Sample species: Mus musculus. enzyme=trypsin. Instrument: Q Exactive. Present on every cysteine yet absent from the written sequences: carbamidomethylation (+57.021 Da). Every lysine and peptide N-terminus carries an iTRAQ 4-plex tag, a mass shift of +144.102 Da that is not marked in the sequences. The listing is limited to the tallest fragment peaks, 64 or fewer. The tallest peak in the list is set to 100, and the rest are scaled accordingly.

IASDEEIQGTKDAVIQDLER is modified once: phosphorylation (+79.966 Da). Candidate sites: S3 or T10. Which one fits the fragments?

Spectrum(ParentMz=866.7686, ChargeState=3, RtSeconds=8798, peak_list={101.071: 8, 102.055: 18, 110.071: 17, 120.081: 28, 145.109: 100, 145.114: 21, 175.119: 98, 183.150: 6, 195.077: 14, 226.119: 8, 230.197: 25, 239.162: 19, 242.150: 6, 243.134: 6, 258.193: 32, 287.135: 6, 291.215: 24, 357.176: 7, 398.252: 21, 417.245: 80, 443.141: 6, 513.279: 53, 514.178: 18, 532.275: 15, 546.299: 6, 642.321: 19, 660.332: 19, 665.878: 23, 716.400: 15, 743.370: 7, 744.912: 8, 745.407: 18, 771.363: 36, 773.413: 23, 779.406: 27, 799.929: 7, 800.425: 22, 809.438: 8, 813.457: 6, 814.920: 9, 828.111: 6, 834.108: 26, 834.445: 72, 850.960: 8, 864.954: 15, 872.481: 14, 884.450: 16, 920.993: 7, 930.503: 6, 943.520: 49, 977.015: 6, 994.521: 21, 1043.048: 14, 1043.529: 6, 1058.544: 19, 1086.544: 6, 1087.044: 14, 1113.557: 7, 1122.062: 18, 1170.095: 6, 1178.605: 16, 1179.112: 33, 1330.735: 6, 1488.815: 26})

Modification at S3 explains y11^2 at 716.400, y16^2 at 994.521 and y12 at 1488.815; modification at T10 does not. The site turns out to be S3: IAS(+79.97)DEEIQGTKDAVIQDLER.

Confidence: 99%
Peak assignments: 145.109 is tag ion, 175.119 is y1, 417.245 is y3, 834.445 is precursor-H3PO4^3+i, 513.279 is b4-H3PO4, 943.520 is y8, 771.363 is b6-H3PO4, 258.193 is b1, 779.406 is b12-H3PO4^2, 834.108 is precursor-H3PO4^3, 1488.815 is y12, 230.197 is a1, 665.878 is y10^2, 773.413 is y6, 800.425 is y13-NH3^2, 994.521 is y16^2, 398.252 is b3-H3PO4, 642.321 is b5-H3PO4, 1058.544 is y9, 660.332 is y5, 102.055 is imm. E, 1122.062 is y19-H3PO4^2, 884.450 is b7-H3PO4, 532.275 is y4, 716.400 is y11^2, 872.481 is y7, 1087.044 is y18-H3PO4^2+i, 814.920 is b13-H3PO4^2, 101.071 is imm. Q, 744.912 is y12^2, 357.176 is int(IQD), 799.929 is y13-H2O^2, 920.993 is b15-H3PO4^2, 546.299 is int(GTKD), 287.135 is y2-NH3, 243.134 is int(EI), 1043.529 is y17-NH3^2, 1086.544 is y18-H3PO4^2, 1330.735 is y10, 242.150 is int(IQ)